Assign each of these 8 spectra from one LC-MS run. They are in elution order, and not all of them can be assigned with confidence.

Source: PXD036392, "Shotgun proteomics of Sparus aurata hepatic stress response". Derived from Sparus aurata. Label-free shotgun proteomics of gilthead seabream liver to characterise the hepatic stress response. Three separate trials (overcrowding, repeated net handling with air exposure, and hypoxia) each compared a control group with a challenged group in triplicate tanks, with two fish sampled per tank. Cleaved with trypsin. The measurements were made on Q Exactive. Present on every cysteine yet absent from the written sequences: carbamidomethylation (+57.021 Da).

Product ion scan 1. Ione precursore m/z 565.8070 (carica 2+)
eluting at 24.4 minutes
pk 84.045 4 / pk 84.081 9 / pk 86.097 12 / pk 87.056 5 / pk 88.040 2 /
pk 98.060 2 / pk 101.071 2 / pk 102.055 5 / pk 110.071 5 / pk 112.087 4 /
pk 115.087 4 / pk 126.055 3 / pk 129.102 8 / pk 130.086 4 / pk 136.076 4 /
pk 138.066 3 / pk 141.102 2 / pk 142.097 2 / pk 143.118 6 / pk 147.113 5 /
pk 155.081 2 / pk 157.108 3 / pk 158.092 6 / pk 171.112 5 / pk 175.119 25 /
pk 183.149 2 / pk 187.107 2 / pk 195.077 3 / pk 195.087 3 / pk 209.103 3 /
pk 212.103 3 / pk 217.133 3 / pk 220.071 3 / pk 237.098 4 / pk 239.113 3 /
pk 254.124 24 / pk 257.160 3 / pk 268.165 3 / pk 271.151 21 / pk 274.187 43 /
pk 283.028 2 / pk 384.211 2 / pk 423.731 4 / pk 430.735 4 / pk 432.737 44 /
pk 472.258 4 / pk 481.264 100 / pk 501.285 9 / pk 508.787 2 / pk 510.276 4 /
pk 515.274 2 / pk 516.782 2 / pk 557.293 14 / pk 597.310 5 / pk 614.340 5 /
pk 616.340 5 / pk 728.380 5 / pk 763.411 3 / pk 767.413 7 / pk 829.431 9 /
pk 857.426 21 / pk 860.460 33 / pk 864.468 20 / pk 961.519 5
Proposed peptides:
  NRPFVNEVR 99%
Modified residues: none; Bonds covered: 8 of 8
Fragment assignments:
pk 84.045 4 Imm-E-H2O / pk 84.081 9 unassigned / pk 86.097 12 unassigned / pk 87.056 5 a1 / pk 88.040 2 unassigned /
pk 98.060 2 unassigned / pk 101.071 2 unassigned / pk 102.055 5 Imm-E / pk 110.071 5 unassigned / pk 112.087 4 Imm-R-NH3 /
pk 115.087 4 unassigned / pk 126.055 3 unassigned / pk 129.102 8 unassigned / pk 130.086 4 unassigned / pk 136.076 4 unassigned /
pk 138.066 3 unassigned / pk 141.102 2 unassigned / pk 142.097 2 unassigned / pk 143.118 6 unassigned / pk 147.113 5 unassigned /
pk 155.081 2 unassigned / pk 157.108 3 y1-H2O / pk 158.092 6 y1-NH3 / pk 171.112 5 unassigned / pk 175.119 25 y1 /
pk 183.149 2 unassigned / pk 187.107 2 unassigned / pk 195.077 3 unassigned / pk 195.087 3 unassigned / pk 209.103 3 unassigned /
pk 212.103 3 unassigned / pk 217.133 3 unassigned / pk 220.071 3 unassigned / pk 237.098 4 unassigned / pk 239.113 3 unassigned /
pk 254.124 24 b2-NH3 / pk 257.160 3 y2-NH3 / pk 268.165 3 unassigned / pk 271.151 21 b2 / pk 274.187 43 y2 /
pk 283.028 2 unassigned / pk 384.211 2 unassigned / pk 423.731 4 unassigned / pk 430.735 4 y7 2+ / pk 432.737 44 unassigned /
pk 472.258 4 unassigned / pk 481.264 100 unassigned / pk 501.285 9 unassigned / pk 508.787 2 y8 2+ / pk 510.276 4 unassigned /
pk 515.274 2 b4 / pk 516.782 2 unassigned / pk 557.293 14 prec-NH3 2+ / pk 597.310 5 b5-NH3 / pk 614.340 5 b5 /
pk 616.340 5 y5 / pk 728.380 5 b6 / pk 763.411 3 y6 / pk 767.413 7 unassigned / pk 829.431 9 a7 /
pk 857.426 21 b7 / pk 860.460 33 y7 / pk 864.468 20 unassigned / pk 961.519 5 unassigned
Another precursor seems to contribute: VAPPGLSHTPR, 2+, precursor 566.32. Ions: 171.112 -> b2, 268.165 -> b3, 510.276 -> y4, 767.413 -> y7, 864.468 -> y8, 961.519 -> y9

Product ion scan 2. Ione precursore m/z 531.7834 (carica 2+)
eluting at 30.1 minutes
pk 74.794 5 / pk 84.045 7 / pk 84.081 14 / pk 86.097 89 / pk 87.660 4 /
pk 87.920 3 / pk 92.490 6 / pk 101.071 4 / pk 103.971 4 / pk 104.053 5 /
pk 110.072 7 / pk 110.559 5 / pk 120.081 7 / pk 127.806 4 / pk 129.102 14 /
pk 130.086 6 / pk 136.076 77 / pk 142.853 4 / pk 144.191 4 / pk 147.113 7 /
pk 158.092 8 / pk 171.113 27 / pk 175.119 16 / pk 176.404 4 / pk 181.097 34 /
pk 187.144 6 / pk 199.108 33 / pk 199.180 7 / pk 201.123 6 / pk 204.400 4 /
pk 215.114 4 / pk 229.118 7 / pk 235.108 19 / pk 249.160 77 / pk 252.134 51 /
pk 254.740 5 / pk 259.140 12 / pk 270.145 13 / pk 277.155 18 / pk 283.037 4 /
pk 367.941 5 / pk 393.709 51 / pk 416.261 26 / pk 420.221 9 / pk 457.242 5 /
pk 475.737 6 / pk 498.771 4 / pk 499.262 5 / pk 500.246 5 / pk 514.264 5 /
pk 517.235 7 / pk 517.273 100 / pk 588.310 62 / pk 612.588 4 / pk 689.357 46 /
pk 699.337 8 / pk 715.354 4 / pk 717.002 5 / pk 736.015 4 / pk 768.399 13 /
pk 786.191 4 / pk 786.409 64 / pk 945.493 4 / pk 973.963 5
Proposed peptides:
  IYPTAPGTSR 99%
Modified residues: none; Bonds covered: 6 of 9
Fragment assignments:
pk 74.794 5 unassigned / pk 84.045 7 unassigned / pk 84.081 14 unassigned / pk 86.097 89 Imm-L/I / pk 87.660 4 unassigned /
pk 87.920 3 unassigned / pk 92.490 6 unassigned / pk 101.071 4 unassigned / pk 103.971 4 unassigned / pk 104.053 5 unassigned /
pk 110.072 7 unassigned / pk 110.559 5 unassigned / pk 120.081 7 unassigned / pk 127.806 4 unassigned / pk 129.102 14 unassigned /
pk 130.086 6 unassigned / pk 136.076 77 Imm-Y / pk 142.853 4 unassigned / pk 144.191 4 unassigned / pk 147.113 7 unassigned /
pk 158.092 8 y1-NH3 / pk 171.113 27 internal-PT-CO / pk 175.119 16 y1 / pk 176.404 4 unassigned / pk 181.097 34 internal-PT-H2O /
pk 187.144 6 unassigned / pk 199.108 33 internal-PT / pk 199.180 7 unassigned / pk 201.123 6 unassigned / pk 204.400 4 unassigned /
pk 215.114 4 unassigned / pk 229.118 7 unassigned / pk 235.108 19 unassigned / pk 249.160 77 a2 / pk 252.134 51 internal-PTA-H2O /
pk 254.740 5 unassigned / pk 259.140 12 y5 2+ / pk 270.145 13 internal-PTA / pk 277.155 18 b2 / pk 283.037 4 unassigned /
pk 367.941 5 unassigned / pk 393.709 51 y8 2+ / pk 416.261 26 unassigned / pk 420.221 9 y4 / pk 457.242 5 b4-H2O /
pk 475.737 6 unassigned / pk 498.771 4 unassigned / pk 499.262 5 y5-H2O / pk 500.246 5 y5-NH3 / pk 514.264 5 unassigned /
pk 517.235 7 unassigned / pk 517.273 100 y5 / pk 588.310 62 y6 / pk 612.588 4 unassigned / pk 689.357 46 y7 /
pk 699.337 8 unassigned / pk 715.354 4 unassigned / pk 717.002 5 unassigned / pk 736.015 4 unassigned / pk 768.399 13 y8-H2O /
pk 786.191 4 unassigned / pk 786.409 64 y8 / pk 945.493 4 unassigned / pk 973.963 5 unassigned

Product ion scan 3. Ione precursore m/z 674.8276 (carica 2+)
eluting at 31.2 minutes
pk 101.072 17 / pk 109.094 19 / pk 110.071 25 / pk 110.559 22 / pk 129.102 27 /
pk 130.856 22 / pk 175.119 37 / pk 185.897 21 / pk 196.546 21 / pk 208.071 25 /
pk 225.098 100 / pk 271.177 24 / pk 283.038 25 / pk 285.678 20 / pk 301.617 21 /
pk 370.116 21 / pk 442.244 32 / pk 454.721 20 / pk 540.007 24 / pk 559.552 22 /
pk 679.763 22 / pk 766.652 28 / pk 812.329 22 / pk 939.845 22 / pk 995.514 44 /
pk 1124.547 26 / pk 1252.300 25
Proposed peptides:
  SHEGETAYISVR 90%
Modified residues: none; Bonds covered: 3 of 11
Fragment assignments:
pk 101.072 17 unassigned / pk 109.094 19 unassigned / pk 110.071 25 Imm-H / pk 110.559 22 unassigned / pk 129.102 27 unassigned /
pk 130.856 22 unassigned / pk 175.119 37 y1 / pk 185.897 21 unassigned / pk 196.546 21 unassigned / pk 208.071 25 unassigned /
pk 225.098 100 b2 / pk 271.177 24 unassigned / pk 283.038 25 unassigned / pk 285.678 20 unassigned / pk 301.617 21 unassigned /
pk 370.116 21 unassigned / pk 442.244 32 unassigned / pk 454.721 20 unassigned / pk 540.007 24 unassigned / pk 559.552 22 unassigned /
pk 679.763 22 unassigned / pk 766.652 28 unassigned / pk 812.329 22 unassigned / pk 939.845 22 unassigned / pk 995.514 44 y9 /
pk 1124.547 26 y10 / pk 1252.300 25 unassigned

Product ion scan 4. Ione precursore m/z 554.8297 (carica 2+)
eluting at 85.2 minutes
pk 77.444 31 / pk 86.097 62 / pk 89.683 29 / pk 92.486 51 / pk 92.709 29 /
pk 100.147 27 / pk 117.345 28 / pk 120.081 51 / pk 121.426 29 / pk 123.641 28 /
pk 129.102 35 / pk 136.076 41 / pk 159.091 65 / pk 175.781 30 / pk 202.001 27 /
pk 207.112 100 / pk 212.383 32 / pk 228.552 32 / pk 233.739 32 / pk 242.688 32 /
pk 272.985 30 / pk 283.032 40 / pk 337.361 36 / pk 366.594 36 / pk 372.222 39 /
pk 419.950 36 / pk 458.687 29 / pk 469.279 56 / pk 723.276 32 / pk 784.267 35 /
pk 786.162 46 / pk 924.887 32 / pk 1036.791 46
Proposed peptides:
  WQVLLPPQK 90%
Modified residues: none; Bonds covered: 2 of 8
Fragment assignments:
pk 77.444 31 unassigned / pk 86.097 62 Imm-L/I / pk 89.683 29 unassigned / pk 92.486 51 unassigned / pk 92.709 29 unassigned /
pk 100.147 27 unassigned / pk 117.345 28 unassigned / pk 120.081 51 unassigned / pk 121.426 29 unassigned / pk 123.641 28 unassigned /
pk 129.102 35 y1-H2O / pk 136.076 41 unassigned / pk 159.091 65 Imm-W / pk 175.781 30 unassigned / pk 202.001 27 unassigned /
pk 207.112 100 unassigned / pk 212.383 32 unassigned / pk 228.552 32 unassigned / pk 233.739 32 unassigned / pk 242.688 32 unassigned /
pk 272.985 30 unassigned / pk 283.032 40 unassigned / pk 337.361 36 unassigned / pk 366.594 36 unassigned / pk 372.222 39 y3 /
pk 419.950 36 unassigned / pk 458.687 29 unassigned / pk 469.279 56 y4 / pk 723.276 32 unassigned / pk 784.267 35 unassigned /
pk 786.162 46 unassigned / pk 924.887 32 unassigned / pk 1036.791 46 unassigned

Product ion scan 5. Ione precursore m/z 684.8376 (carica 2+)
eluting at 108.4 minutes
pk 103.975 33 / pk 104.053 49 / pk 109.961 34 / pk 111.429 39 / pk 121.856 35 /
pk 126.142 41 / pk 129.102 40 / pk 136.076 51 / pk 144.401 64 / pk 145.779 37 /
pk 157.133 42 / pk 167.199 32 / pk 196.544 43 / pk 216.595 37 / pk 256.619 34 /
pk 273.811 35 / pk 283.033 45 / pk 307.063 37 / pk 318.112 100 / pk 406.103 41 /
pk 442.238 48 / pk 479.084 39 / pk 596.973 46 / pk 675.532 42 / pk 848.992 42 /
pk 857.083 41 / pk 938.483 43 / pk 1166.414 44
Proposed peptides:
  MDAIYGTLEDLK 60%
  none of these 40%
Fragment assignments:
pk 103.975 33 unassigned / pk 104.053 49 Imm-M / pk 109.961 34 unassigned / pk 111.429 39 unassigned / pk 121.856 35 unassigned /
pk 126.142 41 unassigned / pk 129.102 40 y1-H2O / pk 136.076 51 Imm-Y / pk 144.401 64 unassigned / pk 145.779 37 unassigned /
pk 157.133 42 unassigned / pk 167.199 32 unassigned / pk 196.544 43 unassigned / pk 216.595 37 unassigned / pk 256.619 34 unassigned /
pk 273.811 35 unassigned / pk 283.033 45 unassigned / pk 307.063 37 unassigned / pk 318.112 100 b3 / pk 406.103 41 unassigned /
pk 442.238 48 unassigned / pk 479.084 39 unassigned / pk 596.973 46 unassigned / pk 675.532 42 unassigned / pk 848.992 42 unassigned /
pk 857.083 41 unassigned / pk 938.483 43 y8 / pk 1166.414 44 unassigned

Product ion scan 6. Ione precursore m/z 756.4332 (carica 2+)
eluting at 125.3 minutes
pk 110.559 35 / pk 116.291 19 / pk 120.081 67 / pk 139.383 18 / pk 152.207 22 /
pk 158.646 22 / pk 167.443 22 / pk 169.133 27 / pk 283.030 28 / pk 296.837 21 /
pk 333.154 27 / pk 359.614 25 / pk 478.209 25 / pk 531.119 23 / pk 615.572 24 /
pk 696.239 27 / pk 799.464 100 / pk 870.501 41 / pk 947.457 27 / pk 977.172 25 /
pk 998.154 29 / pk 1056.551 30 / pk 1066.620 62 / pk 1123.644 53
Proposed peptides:
  IGFAGPVAPSLDVLR 90%
Modified residues: none; Bonds covered: 4 of 14
Fragment assignments:
pk 110.559 35 unassigned / pk 116.291 19 unassigned / pk 120.081 67 Imm-F / pk 139.383 18 unassigned / pk 152.207 22 unassigned /
pk 158.646 22 unassigned / pk 167.443 22 unassigned / pk 169.133 27 unassigned / pk 283.030 28 unassigned / pk 296.837 21 unassigned /
pk 333.154 27 internal-GFAG / pk 359.614 25 unassigned / pk 478.209 25 unassigned / pk 531.119 23 unassigned / pk 615.572 24 unassigned /
pk 696.239 27 unassigned / pk 799.464 100 y7 / pk 870.501 41 y8 / pk 947.457 27 unassigned / pk 977.172 25 unassigned /
pk 998.154 29 unassigned / pk 1056.551 30 unassigned / pk 1066.620 62 y10 / pk 1123.644 53 y11

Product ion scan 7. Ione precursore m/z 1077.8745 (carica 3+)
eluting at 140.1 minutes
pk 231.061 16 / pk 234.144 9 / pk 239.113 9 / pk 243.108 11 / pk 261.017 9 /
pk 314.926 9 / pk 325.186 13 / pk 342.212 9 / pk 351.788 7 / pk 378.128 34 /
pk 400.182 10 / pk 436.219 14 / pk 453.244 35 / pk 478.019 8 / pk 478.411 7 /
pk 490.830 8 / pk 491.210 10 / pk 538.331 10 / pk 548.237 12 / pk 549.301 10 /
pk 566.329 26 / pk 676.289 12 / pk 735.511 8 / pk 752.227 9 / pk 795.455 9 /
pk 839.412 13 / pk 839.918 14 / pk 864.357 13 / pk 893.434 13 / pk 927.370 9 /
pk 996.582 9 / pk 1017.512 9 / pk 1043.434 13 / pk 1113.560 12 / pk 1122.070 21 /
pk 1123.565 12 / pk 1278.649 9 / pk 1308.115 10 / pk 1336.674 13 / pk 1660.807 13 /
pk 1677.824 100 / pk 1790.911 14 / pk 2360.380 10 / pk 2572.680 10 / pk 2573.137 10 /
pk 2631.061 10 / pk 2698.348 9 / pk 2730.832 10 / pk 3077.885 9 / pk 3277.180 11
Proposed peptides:
  DDFLGQVDVPLNQIPTENPNTERPFTFK 90%
Modified residues: none; Bonds covered: 9 of 27
Fragment assignments:
pk 231.061 16 b2 / pk 234.144 9 unassigned / pk 239.113 9 unassigned / pk 243.108 11 internal-NQ / pk 261.017 9 unassigned /
pk 314.926 9 unassigned / pk 325.186 13 internal-PLN / pk 342.212 9 unassigned / pk 351.788 7 unassigned / pk 378.128 34 b3 /
pk 400.182 10 internal-GQVD / pk 436.219 14 unassigned / pk 453.244 35 internal-PLNQ / pk 478.019 8 unassigned / pk 478.411 7 unassigned /
pk 490.830 8 unassigned / pk 491.210 10 b4 / pk 538.331 10 unassigned / pk 548.237 12 b5 / pk 549.301 10 unassigned /
pk 566.329 26 internal-PLNQI / pk 676.289 12 b6 / pk 735.511 8 unassigned / pk 752.227 9 unassigned / pk 795.455 9 y6 /
pk 839.412 13 y14 2+ / pk 839.918 14 y14 2+ M+1 / pk 864.357 13 unassigned / pk 893.434 13 unassigned / pk 927.370 9 unassigned /
pk 996.582 9 unassigned / pk 1017.512 9 unassigned / pk 1043.434 13 unassigned / pk 1113.560 12 y19-NH3 2+ / pk 1122.070 21 y19 2+ /
pk 1123.565 12 unassigned / pk 1278.649 9 y22 2+ / pk 1308.115 10 unassigned / pk 1336.674 13 b24-H2O 2+ / pk 1660.807 13 y14-NH3 /
pk 1677.824 100 y14 / pk 1790.911 14 y15 / pk 2360.380 10 unassigned / pk 2572.680 10 unassigned / pk 2573.137 10 unassigned /
pk 2631.061 10 unassigned / pk 2698.348 9 unassigned / pk 2730.832 10 unassigned / pk 3077.885 9 unassigned / pk 3277.180 11 unassigned

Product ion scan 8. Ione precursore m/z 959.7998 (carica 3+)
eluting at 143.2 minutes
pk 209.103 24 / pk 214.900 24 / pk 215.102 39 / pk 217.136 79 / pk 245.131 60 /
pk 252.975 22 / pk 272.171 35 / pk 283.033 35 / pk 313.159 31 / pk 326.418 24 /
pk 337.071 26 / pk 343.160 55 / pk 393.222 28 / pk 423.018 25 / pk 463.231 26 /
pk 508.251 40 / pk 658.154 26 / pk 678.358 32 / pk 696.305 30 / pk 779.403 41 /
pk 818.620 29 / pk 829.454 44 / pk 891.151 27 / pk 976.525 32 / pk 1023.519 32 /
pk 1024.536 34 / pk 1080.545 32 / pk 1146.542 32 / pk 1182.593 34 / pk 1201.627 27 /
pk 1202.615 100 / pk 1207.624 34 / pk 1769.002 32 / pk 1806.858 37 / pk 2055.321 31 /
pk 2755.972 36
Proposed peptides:
  LMLNDFLSHPSPNTETGPFTGLDAFR 90%
Modified residues: none; Bonds covered: 8 of 25
Fragment assignments:
pk 209.103 24 unassigned / pk 214.900 24 unassigned / pk 215.102 39 unassigned / pk 217.136 79 a2 / pk 245.131 60 b2 /
pk 252.975 22 unassigned / pk 272.171 35 unassigned / pk 283.033 35 unassigned / pk 313.159 31 unassigned / pk 326.418 24 unassigned /
pk 337.071 26 unassigned / pk 343.160 55 internal-LND / pk 393.222 28 y3 / pk 423.018 25 unassigned / pk 463.231 26 unassigned /
pk 508.251 40 y4 / pk 658.154 26 unassigned / pk 678.358 32 y6 / pk 696.305 30 unassigned / pk 779.403 41 y7 /
pk 818.620 29 unassigned / pk 829.454 44 unassigned / pk 891.151 27 unassigned / pk 976.525 32 unassigned / pk 1023.519 32 y9 /
pk 1024.536 34 unassigned / pk 1080.545 32 y10 / pk 1146.542 32 unassigned / pk 1182.593 34 unassigned / pk 1201.627 27 unassigned /
pk 1202.615 100 unassigned / pk 1207.624 34 unassigned / pk 1769.002 32 unassigned / pk 1806.858 37 y17 / pk 2055.321 31 unassigned /
pk 2755.972 36 unassigned